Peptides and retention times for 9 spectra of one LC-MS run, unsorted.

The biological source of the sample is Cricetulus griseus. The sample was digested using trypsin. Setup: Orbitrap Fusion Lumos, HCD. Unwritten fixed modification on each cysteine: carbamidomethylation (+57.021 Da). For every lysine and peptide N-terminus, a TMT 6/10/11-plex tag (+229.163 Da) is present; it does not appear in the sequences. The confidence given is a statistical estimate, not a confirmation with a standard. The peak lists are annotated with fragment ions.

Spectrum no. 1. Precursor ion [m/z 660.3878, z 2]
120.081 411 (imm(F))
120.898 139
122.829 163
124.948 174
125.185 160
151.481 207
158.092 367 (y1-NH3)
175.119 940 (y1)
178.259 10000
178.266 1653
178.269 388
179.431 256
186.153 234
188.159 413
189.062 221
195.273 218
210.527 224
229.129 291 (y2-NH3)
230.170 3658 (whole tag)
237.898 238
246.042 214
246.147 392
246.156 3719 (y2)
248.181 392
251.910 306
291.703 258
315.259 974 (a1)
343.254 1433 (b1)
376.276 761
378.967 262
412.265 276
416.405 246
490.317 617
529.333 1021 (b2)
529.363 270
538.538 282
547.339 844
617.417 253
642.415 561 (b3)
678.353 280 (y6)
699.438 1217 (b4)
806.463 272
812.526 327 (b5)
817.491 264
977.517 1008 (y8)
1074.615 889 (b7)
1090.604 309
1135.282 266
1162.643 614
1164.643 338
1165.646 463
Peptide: IWLGLFDAR (99%)
Eluted at 79.7 min

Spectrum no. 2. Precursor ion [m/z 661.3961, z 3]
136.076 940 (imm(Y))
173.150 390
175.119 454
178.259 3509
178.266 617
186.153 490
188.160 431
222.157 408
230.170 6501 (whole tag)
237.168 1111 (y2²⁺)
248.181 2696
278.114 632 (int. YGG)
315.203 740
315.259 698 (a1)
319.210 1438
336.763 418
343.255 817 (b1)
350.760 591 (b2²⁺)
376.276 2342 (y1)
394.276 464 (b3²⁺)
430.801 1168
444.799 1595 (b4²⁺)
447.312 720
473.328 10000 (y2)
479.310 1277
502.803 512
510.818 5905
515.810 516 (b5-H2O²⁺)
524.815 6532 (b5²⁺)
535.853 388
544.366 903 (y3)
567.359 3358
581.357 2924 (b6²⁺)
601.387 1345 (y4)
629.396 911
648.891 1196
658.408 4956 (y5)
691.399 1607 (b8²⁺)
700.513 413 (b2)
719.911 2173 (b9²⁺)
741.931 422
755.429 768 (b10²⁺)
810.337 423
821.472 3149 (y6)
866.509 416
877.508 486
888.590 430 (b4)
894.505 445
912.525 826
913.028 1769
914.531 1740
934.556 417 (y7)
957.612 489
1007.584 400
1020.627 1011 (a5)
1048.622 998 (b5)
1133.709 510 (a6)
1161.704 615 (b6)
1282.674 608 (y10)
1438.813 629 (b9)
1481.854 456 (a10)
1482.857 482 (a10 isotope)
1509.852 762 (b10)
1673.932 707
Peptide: LKSTCIYGGAPK (99%)
Eluted at 47.9 min

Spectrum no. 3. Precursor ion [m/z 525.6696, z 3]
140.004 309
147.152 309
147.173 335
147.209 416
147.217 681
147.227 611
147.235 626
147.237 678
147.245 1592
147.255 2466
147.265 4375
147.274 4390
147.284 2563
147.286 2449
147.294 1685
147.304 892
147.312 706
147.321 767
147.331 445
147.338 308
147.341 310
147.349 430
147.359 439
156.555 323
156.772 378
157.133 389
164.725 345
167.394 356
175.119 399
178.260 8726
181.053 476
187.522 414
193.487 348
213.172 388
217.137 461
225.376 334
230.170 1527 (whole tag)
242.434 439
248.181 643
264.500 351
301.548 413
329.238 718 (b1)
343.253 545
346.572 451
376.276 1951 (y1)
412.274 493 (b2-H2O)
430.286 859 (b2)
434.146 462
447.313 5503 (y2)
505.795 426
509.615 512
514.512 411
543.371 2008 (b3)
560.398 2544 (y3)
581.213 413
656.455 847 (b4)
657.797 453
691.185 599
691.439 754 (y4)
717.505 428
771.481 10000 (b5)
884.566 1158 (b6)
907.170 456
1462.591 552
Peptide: VTLLDIMIAK (99%)
Eluted at 80.2 min

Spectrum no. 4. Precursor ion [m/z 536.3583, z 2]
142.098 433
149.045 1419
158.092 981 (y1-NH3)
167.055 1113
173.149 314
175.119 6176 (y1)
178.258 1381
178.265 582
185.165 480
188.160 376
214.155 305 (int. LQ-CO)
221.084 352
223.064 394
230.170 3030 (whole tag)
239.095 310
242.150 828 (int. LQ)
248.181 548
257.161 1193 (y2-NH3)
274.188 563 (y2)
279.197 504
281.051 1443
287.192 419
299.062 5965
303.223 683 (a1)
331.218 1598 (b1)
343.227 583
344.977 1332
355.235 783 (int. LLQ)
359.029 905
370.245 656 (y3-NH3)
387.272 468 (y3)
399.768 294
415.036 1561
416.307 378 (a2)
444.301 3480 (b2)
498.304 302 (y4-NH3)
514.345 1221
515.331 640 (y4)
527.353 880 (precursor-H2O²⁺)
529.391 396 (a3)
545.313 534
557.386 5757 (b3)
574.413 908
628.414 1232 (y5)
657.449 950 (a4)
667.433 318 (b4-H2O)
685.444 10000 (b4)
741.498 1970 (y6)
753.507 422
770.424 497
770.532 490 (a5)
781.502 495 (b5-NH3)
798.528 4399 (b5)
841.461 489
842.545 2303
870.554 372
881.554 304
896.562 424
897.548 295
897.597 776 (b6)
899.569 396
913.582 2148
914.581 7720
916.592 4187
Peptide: TLLQLVR (99%)
Eluted at 63.6 min

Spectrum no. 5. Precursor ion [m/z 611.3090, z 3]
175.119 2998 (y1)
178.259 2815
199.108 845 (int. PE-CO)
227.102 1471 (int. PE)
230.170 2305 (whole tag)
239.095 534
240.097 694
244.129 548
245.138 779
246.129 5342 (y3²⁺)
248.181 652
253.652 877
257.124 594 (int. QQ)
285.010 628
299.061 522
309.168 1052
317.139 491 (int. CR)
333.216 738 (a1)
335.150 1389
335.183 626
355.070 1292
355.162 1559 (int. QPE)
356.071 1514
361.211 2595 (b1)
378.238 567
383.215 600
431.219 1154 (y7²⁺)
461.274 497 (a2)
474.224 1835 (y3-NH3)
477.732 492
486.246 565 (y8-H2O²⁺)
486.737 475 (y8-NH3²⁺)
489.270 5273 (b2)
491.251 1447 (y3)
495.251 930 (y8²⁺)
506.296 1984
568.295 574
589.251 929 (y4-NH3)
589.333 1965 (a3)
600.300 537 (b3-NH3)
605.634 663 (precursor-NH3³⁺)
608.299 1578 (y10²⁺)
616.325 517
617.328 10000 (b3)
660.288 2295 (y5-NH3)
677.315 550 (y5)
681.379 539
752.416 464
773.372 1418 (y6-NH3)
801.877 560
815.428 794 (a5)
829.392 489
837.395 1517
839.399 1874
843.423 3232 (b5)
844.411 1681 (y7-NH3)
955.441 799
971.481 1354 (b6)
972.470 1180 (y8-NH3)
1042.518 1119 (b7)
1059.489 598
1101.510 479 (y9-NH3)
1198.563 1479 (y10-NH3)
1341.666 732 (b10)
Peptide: MQQPEQALADCRR (99%)
Eluted at 39.2 min

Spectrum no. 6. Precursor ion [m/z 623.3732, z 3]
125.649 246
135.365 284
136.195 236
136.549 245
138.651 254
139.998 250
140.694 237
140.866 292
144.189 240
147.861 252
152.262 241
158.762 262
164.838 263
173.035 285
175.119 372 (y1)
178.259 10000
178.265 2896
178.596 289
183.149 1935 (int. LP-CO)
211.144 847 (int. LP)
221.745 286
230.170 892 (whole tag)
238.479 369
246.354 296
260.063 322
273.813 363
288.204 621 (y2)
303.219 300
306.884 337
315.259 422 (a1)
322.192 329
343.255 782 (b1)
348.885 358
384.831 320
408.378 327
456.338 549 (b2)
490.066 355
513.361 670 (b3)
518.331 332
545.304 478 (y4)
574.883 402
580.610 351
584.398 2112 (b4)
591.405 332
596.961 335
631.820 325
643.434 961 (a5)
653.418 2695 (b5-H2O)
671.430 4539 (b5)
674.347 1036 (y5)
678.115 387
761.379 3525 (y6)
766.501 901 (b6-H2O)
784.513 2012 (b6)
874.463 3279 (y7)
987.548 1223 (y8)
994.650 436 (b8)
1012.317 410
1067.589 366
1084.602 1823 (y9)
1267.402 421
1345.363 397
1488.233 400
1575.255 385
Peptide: LLGASLPLLSEEQLR (99%)
Eluted at 74.7 min

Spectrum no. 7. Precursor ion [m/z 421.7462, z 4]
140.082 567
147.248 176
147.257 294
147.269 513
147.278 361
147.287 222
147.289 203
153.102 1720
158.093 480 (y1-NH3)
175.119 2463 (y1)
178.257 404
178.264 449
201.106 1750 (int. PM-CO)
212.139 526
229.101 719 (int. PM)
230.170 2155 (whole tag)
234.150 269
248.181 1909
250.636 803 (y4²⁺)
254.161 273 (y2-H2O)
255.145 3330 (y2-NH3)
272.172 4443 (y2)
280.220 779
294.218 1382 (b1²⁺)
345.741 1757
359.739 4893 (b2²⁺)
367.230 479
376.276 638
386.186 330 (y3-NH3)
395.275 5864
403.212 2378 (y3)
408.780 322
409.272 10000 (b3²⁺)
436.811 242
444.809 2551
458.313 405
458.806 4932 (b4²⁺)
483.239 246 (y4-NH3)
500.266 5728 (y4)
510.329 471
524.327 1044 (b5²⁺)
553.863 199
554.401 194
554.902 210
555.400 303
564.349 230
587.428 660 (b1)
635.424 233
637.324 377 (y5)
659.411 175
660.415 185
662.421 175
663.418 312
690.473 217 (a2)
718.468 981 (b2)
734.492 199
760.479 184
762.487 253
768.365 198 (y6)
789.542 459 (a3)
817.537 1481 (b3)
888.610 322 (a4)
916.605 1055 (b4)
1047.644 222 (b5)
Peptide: KMVVMHPMPR (99%)
Eluted at 41.2 min

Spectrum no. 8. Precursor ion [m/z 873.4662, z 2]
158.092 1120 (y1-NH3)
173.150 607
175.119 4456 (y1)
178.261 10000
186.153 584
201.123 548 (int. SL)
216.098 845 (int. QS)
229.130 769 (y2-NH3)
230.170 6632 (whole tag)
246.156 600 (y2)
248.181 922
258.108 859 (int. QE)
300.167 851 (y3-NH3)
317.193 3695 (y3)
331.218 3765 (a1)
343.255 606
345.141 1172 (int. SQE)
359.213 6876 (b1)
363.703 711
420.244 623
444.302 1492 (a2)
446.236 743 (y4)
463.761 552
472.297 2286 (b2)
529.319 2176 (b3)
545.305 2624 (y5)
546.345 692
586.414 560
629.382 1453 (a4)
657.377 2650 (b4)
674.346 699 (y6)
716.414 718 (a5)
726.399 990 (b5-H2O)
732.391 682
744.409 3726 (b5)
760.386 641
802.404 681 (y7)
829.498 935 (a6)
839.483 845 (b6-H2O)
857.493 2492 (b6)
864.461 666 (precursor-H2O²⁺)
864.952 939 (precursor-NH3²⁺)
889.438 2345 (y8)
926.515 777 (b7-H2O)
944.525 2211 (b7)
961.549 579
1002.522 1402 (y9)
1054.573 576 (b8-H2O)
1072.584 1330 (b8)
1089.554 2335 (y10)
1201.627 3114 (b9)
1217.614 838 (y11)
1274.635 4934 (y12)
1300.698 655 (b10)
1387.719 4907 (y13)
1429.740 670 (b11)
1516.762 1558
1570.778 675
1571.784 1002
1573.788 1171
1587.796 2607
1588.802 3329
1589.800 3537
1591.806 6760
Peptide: ELGQSLSQEVEAAR (99%)
Eluted at 56.3 min

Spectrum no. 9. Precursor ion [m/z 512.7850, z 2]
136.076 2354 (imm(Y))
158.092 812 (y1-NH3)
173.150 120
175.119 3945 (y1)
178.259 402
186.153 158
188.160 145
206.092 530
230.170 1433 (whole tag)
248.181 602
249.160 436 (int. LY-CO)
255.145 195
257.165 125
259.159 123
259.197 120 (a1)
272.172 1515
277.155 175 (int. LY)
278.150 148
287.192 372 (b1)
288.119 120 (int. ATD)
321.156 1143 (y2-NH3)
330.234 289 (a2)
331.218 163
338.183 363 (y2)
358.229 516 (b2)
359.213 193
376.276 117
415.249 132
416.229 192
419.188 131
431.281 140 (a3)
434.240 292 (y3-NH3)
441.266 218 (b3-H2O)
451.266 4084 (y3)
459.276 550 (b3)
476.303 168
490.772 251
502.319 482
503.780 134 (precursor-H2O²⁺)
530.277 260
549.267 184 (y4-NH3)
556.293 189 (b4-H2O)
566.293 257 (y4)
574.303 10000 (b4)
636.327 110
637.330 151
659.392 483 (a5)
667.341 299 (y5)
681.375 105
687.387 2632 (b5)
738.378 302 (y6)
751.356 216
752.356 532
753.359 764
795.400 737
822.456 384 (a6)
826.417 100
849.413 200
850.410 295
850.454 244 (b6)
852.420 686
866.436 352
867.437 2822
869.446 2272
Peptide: GATDLYR (99%)
Eluted at 35.1 min